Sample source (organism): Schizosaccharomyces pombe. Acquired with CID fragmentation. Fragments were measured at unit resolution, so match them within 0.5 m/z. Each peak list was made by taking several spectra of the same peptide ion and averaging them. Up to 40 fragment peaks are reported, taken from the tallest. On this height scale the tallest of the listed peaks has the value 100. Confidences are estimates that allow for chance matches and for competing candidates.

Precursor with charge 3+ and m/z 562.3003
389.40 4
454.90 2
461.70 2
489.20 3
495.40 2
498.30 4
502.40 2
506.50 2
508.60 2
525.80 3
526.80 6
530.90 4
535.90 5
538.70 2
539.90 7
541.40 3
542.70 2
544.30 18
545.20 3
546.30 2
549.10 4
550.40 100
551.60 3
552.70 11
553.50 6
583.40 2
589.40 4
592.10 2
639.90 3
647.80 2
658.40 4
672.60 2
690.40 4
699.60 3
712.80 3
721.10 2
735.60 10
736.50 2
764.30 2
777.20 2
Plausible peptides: {"DAHLLEQTSTSLTIR": "99%"}
Modified residues: none | Calculated monoisotopic mass: 1683.8792 Da | Bonds covered: 3 of 14
Annotation: {"502.40": "y4", "550.40": "b5", "551.60": "b5 isotope", "589.40": "y5"}